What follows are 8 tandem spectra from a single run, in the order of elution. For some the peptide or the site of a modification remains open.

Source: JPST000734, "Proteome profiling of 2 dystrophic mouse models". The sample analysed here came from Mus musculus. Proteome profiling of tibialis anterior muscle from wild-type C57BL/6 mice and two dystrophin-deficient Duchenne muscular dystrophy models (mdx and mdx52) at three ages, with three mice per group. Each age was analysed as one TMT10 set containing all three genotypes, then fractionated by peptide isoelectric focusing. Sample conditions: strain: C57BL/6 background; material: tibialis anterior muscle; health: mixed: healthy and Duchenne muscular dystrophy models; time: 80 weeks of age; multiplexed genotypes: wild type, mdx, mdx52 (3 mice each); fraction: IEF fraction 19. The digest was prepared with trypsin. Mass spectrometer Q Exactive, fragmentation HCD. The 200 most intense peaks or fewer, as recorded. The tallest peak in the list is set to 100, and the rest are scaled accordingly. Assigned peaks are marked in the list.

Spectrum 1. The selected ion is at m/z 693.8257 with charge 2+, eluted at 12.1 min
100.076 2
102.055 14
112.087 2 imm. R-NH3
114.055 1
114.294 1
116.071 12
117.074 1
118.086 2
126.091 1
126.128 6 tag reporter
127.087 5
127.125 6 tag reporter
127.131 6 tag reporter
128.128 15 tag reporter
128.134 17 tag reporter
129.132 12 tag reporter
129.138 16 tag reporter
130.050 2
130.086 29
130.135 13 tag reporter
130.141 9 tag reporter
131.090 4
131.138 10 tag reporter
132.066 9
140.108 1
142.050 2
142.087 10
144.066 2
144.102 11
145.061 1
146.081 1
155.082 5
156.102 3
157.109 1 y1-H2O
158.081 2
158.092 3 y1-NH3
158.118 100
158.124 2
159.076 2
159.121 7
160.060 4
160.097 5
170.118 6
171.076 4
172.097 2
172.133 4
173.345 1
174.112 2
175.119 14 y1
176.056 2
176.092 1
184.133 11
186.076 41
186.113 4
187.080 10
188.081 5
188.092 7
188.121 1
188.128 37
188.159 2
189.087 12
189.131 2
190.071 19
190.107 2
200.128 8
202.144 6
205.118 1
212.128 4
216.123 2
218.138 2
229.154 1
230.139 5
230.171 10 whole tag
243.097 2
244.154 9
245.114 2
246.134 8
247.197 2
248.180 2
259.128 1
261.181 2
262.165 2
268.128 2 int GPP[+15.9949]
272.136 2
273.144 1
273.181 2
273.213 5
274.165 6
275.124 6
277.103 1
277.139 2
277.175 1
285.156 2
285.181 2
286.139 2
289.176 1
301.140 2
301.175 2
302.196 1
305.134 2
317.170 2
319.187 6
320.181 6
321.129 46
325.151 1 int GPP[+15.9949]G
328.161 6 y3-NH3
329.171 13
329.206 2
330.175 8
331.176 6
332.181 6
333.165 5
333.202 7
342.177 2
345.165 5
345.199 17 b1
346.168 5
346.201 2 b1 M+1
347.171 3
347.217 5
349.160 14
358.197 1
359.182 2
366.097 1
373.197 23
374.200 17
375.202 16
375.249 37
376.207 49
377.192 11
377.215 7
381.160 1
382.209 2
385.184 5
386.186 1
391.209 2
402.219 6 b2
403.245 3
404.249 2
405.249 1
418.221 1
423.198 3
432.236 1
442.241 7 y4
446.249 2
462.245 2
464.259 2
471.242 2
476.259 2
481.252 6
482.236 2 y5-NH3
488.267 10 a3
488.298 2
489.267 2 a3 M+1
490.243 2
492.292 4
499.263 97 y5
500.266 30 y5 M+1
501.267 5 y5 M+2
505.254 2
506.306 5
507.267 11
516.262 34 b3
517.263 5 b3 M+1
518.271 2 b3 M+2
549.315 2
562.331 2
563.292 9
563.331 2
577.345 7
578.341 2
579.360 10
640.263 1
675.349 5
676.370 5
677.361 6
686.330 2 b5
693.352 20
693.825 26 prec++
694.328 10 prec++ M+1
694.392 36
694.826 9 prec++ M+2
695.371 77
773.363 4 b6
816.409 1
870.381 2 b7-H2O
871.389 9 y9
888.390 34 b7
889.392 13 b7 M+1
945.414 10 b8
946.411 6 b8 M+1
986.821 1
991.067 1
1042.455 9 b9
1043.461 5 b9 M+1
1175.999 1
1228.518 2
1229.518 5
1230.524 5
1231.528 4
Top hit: [+229.1629]-DGNP[+15.9949]GSDGPP[+15.9949]GR (70%)
Observed mass: 1385.637 Da

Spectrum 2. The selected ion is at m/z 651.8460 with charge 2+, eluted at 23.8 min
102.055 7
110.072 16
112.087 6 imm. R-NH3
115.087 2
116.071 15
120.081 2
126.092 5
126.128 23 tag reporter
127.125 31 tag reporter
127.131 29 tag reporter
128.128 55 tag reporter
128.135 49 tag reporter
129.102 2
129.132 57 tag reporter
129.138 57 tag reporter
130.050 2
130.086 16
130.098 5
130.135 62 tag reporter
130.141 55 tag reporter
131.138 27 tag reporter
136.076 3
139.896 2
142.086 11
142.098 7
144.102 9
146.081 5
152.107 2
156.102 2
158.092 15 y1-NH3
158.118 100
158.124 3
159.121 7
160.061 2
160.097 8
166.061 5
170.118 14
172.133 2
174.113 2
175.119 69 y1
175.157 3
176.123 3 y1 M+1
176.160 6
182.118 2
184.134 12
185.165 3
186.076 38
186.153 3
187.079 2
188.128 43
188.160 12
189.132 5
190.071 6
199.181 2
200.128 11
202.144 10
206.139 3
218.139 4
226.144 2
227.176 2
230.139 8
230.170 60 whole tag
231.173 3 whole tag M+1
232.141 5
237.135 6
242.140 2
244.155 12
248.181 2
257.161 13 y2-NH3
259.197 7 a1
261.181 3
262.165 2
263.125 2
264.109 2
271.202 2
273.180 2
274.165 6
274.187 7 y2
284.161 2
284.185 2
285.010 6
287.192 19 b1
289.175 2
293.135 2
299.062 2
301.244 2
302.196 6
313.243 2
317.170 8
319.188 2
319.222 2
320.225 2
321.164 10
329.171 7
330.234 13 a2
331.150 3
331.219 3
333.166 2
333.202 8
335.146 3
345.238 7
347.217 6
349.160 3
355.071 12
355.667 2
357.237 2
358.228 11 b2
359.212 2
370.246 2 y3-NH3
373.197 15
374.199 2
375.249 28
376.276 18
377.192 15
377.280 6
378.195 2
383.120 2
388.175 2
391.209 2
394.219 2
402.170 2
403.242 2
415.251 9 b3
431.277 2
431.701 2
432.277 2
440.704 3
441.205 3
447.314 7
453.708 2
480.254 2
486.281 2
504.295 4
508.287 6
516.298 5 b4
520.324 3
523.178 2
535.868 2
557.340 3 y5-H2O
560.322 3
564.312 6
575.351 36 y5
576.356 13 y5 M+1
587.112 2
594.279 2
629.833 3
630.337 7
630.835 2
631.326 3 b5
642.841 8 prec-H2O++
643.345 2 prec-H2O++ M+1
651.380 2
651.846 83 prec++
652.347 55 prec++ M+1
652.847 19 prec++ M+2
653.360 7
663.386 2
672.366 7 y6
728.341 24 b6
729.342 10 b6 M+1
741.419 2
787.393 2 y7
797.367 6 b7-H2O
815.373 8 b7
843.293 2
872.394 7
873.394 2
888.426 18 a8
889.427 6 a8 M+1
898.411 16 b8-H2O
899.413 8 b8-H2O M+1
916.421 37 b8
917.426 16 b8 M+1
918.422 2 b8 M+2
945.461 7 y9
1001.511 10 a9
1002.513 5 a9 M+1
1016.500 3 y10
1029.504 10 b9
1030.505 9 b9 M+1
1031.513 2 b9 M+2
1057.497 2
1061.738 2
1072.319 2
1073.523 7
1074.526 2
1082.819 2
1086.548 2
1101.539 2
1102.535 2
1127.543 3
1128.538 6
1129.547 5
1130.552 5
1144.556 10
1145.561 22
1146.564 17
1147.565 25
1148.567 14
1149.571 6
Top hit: [+229.1629]-GAGTDD[-18.0106]STLVR (90%)
Formula: C51[13C]4H92N15[15N]O20
Observed mass: 1301.677 Da
Order not fixed by the main ion series: none

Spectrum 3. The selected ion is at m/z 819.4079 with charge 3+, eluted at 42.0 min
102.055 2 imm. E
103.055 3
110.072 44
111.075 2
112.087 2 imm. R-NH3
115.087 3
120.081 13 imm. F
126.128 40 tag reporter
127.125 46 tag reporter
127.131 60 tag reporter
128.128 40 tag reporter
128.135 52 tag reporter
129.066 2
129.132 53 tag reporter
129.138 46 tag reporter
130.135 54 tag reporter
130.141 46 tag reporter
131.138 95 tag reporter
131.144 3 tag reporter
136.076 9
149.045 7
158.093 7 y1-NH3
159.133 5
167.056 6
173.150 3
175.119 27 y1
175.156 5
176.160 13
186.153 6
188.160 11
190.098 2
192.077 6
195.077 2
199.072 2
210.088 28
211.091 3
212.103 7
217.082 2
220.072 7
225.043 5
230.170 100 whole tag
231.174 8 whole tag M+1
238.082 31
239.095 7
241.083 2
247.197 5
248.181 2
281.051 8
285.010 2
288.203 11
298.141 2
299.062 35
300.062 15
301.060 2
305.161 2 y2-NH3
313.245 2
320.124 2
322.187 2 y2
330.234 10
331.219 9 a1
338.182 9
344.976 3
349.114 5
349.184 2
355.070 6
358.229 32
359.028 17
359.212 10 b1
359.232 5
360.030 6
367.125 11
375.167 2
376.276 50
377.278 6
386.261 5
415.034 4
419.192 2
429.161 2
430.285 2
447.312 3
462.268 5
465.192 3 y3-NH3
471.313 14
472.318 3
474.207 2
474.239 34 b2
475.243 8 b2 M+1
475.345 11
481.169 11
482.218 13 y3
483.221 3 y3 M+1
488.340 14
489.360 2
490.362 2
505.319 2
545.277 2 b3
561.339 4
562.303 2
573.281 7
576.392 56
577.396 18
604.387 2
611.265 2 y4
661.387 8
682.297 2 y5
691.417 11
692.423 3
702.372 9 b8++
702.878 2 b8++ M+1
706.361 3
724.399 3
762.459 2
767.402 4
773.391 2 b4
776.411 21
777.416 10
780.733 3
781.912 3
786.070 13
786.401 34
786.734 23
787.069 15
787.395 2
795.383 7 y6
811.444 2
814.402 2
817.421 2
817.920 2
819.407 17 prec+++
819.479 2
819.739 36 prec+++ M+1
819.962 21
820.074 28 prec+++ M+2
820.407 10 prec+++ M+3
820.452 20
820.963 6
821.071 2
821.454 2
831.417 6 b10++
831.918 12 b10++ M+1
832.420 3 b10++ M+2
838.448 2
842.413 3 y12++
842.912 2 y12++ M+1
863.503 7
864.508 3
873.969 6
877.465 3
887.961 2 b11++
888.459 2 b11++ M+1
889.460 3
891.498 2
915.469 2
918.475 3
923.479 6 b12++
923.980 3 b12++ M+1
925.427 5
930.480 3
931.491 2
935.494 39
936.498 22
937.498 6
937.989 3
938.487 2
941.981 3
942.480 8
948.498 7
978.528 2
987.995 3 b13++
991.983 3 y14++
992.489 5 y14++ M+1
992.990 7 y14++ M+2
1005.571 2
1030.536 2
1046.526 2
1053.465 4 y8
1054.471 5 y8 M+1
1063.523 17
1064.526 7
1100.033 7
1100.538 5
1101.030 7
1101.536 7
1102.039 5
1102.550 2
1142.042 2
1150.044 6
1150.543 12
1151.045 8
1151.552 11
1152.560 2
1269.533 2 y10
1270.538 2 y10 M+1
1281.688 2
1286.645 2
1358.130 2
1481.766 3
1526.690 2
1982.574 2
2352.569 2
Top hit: [+229.1629]-EDAK[+100.0160]GK[+229.1629]SEEELAEC[+57.0215]FR (25%)
Observed mass: 2455.202 Da

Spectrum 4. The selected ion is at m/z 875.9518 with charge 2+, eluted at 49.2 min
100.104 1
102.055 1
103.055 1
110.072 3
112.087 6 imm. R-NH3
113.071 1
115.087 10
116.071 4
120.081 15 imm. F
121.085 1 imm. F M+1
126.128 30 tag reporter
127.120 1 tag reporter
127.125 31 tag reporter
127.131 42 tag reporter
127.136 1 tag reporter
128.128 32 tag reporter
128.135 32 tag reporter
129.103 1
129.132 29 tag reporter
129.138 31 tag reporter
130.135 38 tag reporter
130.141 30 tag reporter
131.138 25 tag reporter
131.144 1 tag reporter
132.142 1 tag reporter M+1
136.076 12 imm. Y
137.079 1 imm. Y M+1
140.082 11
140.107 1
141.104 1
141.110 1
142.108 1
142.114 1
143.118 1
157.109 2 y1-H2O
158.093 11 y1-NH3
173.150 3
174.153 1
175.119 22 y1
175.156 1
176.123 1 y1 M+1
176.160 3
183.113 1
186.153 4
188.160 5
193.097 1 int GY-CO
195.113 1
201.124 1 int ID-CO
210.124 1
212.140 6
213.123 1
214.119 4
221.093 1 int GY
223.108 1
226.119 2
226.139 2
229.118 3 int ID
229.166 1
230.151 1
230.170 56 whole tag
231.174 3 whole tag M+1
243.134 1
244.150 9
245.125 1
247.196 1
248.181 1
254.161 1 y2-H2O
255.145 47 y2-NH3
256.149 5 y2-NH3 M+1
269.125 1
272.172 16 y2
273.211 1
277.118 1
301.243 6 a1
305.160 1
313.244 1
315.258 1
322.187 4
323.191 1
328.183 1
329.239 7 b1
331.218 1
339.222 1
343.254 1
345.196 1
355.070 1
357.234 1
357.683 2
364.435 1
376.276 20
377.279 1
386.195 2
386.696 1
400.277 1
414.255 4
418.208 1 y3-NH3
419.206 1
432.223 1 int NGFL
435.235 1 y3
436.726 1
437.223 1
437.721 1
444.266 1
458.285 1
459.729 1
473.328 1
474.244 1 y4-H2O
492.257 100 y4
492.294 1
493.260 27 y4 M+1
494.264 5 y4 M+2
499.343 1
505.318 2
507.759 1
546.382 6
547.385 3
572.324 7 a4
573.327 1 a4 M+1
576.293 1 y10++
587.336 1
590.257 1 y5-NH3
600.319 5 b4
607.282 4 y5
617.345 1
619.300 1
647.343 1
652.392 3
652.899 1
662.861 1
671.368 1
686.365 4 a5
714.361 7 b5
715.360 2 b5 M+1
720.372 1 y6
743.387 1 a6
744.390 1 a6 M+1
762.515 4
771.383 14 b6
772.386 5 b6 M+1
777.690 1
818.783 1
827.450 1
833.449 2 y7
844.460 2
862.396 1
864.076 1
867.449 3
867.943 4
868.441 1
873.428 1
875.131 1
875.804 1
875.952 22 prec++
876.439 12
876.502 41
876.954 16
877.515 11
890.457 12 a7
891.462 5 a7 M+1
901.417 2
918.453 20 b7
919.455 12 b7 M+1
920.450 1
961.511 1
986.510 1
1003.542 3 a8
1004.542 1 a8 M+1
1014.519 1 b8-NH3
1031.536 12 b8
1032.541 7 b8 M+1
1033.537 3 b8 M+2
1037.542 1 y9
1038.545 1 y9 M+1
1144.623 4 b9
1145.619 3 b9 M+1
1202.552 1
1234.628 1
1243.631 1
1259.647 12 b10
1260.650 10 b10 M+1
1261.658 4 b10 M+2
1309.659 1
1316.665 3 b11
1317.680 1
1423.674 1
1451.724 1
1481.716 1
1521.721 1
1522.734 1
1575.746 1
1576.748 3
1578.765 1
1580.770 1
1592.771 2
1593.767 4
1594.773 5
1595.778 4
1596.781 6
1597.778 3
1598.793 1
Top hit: [+229.1629]-VD[-18.0106]SSNGFLIDGYPR (55%); else [+229.1629]-VDS[-18.0106]SNGFLIDGYPR (15%); else [+229.1629]-VDSS[-18.0106]NGFLIDGYPR (15%)
Observed mass: 1749.889 Da

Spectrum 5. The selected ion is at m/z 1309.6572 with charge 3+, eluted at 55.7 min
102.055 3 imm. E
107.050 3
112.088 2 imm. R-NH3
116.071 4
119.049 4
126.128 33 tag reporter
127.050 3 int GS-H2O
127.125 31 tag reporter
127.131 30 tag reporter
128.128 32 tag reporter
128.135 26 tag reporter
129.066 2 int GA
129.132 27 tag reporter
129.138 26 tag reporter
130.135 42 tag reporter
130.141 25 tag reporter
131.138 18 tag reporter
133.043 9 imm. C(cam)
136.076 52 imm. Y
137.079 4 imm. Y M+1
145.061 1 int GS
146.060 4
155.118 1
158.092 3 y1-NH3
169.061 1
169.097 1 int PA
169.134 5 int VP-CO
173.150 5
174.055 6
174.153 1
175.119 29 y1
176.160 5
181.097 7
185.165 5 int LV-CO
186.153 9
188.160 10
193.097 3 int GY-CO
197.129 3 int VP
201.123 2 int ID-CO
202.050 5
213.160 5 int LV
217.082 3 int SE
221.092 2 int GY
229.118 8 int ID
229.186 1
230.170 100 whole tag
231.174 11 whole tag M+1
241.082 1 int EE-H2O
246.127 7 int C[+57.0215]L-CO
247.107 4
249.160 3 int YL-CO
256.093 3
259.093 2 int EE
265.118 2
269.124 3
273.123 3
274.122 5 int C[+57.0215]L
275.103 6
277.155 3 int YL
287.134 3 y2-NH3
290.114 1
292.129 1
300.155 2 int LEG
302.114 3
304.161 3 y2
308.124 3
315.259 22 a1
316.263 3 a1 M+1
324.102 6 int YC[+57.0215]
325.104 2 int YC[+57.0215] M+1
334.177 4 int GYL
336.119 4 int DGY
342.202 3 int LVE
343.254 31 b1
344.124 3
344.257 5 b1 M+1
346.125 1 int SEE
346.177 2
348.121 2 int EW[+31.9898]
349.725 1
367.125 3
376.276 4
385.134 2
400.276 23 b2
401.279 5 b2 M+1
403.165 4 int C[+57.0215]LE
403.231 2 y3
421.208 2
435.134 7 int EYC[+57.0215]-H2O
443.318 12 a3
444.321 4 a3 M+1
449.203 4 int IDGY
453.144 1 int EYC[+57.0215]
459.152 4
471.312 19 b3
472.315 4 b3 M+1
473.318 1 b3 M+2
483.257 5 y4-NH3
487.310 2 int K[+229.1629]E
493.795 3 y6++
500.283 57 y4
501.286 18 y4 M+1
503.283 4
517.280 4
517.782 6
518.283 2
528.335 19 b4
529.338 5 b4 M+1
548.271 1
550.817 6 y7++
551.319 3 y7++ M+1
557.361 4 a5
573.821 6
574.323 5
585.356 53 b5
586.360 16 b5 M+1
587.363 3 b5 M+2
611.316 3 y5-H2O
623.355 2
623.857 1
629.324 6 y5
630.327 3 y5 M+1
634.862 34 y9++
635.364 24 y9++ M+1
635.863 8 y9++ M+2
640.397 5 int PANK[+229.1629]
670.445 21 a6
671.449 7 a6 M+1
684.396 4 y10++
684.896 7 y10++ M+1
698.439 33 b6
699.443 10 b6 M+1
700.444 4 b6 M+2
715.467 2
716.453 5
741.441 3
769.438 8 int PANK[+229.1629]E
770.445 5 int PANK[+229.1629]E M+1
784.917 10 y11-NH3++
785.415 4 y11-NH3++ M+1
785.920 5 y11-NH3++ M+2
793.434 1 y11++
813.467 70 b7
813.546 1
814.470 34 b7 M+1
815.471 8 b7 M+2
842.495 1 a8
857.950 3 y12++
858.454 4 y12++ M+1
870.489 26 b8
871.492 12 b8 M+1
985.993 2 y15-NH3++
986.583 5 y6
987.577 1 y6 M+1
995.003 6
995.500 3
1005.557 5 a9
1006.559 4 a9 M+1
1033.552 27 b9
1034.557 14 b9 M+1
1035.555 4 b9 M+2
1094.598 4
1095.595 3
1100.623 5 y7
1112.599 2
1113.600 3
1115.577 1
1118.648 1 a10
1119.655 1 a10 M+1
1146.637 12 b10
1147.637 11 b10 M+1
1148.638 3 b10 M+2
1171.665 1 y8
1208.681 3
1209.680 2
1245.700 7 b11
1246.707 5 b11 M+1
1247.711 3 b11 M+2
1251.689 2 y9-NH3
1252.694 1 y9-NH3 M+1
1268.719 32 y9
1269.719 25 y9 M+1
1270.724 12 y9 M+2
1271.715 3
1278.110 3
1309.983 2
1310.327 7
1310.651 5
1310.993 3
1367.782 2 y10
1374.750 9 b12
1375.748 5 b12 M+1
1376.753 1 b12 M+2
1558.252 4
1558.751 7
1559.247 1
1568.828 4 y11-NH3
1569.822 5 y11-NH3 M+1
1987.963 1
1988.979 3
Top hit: [+229.1629]-IGAGGIDGYLVEYC[+57.0215]LEGSEEW[+31.9898]VPANK[+229.1629]EPVER (90%)
Formula: C168[13C]8H270N40[15N]2O57S
Observed mass: 3925.950 Da
Order not fixed by the main ion series: Y13-E19

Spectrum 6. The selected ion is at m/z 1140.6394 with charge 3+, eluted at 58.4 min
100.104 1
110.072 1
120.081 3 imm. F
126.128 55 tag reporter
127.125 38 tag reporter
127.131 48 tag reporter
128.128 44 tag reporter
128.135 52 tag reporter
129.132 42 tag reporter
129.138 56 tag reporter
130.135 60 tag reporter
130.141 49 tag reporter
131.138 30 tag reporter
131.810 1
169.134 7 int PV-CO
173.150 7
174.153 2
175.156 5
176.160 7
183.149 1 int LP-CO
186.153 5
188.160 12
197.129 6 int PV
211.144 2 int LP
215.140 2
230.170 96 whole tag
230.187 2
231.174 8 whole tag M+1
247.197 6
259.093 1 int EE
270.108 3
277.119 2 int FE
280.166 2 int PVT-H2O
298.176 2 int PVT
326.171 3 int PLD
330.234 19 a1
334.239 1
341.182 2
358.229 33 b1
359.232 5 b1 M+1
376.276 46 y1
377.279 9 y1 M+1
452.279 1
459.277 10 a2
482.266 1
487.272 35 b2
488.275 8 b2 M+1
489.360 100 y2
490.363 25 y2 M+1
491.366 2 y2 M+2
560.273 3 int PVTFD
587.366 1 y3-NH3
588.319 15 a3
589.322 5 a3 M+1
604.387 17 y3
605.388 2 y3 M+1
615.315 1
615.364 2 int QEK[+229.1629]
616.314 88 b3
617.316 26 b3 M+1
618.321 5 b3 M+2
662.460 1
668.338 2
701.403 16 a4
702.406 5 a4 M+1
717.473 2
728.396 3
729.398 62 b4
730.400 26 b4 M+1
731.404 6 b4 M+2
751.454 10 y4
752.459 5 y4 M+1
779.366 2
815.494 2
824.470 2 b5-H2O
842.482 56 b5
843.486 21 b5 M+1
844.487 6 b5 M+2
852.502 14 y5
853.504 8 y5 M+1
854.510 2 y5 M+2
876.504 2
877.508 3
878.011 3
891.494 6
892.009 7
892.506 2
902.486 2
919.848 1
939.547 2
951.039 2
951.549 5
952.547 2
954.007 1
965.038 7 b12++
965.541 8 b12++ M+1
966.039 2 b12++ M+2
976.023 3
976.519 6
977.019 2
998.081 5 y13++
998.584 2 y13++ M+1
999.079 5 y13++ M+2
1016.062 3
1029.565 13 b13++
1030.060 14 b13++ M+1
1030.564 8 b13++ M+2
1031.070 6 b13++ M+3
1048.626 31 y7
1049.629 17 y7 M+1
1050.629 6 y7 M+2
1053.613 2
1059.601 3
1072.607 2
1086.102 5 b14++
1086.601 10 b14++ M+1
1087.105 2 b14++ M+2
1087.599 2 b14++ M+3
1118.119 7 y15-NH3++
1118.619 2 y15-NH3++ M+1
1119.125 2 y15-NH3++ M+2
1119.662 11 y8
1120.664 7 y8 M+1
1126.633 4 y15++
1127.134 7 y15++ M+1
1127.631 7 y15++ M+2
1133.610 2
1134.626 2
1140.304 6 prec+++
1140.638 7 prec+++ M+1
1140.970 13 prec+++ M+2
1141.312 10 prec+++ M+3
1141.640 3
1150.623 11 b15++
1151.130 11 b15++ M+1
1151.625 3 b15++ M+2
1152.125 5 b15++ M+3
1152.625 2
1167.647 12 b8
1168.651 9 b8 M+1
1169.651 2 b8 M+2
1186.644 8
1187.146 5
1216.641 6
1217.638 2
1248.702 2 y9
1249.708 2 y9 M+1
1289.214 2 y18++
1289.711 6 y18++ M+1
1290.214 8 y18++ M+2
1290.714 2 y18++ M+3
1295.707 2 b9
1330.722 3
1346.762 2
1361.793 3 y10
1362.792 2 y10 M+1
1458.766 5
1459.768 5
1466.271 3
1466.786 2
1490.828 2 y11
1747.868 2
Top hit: [+229.1629]-QEEILPLDQEK[+229.1629]FELEAPVTFDLK[+229.1629] selected as M+1 (99%)
Formula: C149[13C]12H255N30[15N]3O47
Observed mass: 3418.896 Da (M+1 peak)
Order not fixed by the main ion series: P6-D8, K11-F12, P17-V18

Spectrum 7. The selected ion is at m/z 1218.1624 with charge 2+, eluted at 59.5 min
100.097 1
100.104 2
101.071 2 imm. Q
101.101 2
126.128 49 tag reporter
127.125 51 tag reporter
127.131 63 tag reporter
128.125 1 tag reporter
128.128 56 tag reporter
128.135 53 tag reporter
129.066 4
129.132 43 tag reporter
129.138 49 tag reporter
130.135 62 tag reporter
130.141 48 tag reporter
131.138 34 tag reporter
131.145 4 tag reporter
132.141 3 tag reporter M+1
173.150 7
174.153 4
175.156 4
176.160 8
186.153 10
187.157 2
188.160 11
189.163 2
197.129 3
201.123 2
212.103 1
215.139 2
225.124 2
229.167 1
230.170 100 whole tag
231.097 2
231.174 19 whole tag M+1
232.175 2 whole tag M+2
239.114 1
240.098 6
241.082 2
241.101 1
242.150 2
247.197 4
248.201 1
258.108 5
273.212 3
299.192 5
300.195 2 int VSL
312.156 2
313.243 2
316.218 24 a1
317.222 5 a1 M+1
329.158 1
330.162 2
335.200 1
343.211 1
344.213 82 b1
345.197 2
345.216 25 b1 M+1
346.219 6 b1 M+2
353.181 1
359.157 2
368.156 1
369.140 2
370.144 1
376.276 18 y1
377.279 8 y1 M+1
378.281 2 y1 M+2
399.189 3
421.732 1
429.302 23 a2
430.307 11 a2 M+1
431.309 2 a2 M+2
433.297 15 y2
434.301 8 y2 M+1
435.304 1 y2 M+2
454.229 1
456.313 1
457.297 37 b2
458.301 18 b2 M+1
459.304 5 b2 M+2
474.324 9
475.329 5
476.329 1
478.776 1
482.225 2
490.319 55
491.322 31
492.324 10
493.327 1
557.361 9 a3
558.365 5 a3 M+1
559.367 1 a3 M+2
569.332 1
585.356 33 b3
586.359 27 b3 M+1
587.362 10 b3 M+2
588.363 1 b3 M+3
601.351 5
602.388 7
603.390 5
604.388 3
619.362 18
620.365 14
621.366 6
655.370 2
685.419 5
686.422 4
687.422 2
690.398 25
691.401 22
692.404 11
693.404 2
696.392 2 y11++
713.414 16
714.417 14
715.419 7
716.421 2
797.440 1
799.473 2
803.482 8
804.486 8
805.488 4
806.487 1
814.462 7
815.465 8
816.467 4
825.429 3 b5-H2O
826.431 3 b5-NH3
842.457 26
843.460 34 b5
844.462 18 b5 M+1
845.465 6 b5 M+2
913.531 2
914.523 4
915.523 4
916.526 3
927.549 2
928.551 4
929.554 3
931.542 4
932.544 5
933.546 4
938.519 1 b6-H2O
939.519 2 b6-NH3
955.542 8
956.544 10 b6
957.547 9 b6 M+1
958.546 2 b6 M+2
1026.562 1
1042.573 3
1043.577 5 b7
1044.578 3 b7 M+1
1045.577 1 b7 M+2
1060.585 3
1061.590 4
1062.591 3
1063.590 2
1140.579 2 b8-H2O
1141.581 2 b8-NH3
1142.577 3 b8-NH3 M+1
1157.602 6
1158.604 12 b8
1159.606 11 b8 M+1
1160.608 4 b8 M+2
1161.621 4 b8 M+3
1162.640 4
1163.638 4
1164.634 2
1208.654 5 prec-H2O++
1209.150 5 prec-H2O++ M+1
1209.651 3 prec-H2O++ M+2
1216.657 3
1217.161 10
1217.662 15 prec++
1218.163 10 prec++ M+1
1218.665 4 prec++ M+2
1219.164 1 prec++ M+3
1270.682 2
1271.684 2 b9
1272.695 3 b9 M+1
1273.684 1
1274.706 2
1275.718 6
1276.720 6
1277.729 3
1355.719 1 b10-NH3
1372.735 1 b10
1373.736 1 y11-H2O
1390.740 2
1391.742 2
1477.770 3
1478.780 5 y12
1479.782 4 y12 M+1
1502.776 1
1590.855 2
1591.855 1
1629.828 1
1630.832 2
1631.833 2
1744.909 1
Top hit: [+229.1629]-NLQEEISDLTDQVSLSGK[+229.1629] selected as M+1 (99%)
Formula: C98[13C]8H178N24[15N]2O38
Observed mass: 2434.310 Da (M+1 peak)
Order not fixed by the main ion series: D11-S16

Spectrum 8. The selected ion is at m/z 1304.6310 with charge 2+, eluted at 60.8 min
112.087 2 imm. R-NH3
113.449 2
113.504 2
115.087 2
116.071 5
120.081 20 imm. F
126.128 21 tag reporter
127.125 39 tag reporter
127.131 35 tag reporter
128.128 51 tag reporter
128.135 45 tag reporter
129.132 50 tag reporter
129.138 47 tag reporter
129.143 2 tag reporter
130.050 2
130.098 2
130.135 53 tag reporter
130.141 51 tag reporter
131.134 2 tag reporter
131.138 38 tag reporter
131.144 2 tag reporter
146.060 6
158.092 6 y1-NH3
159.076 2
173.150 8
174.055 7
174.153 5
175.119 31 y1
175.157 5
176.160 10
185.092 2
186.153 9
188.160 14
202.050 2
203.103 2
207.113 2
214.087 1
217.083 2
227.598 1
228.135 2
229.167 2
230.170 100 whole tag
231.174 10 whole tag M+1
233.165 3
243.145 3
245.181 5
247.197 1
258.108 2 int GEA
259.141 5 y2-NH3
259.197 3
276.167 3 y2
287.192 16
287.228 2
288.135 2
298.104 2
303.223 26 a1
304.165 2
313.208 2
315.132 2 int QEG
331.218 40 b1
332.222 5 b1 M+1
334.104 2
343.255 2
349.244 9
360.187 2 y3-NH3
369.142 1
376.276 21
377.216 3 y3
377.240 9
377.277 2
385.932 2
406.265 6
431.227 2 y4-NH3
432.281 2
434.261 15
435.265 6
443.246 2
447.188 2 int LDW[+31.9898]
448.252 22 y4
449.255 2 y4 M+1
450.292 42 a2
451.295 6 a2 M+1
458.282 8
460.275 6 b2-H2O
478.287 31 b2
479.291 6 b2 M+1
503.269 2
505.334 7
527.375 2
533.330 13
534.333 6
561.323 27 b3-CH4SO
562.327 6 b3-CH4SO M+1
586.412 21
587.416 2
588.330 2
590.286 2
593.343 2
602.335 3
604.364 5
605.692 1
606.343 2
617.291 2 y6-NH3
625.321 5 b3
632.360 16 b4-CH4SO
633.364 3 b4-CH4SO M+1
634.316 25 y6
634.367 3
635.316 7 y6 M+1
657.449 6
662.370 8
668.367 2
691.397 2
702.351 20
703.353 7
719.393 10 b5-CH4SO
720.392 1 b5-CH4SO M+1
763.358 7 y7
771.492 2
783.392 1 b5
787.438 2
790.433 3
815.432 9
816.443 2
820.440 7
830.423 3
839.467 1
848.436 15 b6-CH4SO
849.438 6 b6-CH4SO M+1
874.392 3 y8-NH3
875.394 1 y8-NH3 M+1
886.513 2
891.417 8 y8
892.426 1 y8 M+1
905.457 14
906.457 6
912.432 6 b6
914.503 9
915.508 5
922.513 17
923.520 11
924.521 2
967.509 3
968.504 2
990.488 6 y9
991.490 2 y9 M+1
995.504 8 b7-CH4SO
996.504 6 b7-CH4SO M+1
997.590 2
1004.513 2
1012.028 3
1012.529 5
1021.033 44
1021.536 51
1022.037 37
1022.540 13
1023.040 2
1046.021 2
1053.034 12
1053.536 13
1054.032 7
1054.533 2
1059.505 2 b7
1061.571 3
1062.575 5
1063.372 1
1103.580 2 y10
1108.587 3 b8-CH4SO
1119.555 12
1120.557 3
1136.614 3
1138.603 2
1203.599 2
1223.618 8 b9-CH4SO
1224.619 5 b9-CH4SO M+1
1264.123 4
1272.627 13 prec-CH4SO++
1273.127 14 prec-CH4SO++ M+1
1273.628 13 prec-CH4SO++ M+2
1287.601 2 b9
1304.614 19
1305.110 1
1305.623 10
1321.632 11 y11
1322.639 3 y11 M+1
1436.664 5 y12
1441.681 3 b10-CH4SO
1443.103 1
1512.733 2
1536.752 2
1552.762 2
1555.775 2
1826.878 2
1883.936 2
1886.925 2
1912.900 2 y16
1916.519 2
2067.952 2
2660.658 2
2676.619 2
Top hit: [+229.1629]-TFM[+15.9949]ASEFLDW[+31.9898]LVQEGEATTR (90%)
Formula: C112[13C]4H175N26[15N]O39S
Observed mass: 2607.247 Da
Order not fixed by the main ion series: G15-E16